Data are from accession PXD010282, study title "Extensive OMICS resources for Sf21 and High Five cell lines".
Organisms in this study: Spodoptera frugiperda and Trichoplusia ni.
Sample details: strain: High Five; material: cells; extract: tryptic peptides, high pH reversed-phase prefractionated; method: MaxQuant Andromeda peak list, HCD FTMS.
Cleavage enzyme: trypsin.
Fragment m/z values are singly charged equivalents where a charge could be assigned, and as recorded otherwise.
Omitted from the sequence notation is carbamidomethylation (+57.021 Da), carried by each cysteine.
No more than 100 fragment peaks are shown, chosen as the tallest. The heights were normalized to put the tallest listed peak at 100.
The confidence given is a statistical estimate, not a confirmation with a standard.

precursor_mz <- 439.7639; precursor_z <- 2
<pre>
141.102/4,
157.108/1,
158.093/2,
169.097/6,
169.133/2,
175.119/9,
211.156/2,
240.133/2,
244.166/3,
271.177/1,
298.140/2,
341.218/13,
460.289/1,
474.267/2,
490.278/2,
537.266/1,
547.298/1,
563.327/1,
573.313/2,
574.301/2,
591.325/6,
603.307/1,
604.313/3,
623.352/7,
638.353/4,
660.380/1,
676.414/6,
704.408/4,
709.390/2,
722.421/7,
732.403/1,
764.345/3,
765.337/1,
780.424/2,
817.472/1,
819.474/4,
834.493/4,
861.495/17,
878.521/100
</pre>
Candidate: RVYATLR
P(correct): 0.99
Modifications: none
Formula: C39H67N13O10
Calculated mass: 877.5134 Da
Error: -0.2 ppm
Order not shown by the fragments: none
Fragment matches:
  157.108 y1-H2O
  158.093 y1-NH3
  175.119 y1
  271.177 y2-NH3
  460.289 y4
  490.278 b4
  563.327 a5
  573.313 b5-H2O
  574.301 b5-NH3
  591.325 b5
  623.352 y5
  676.414 a6
  704.408 b6
  722.421 y6
  878.521 precursor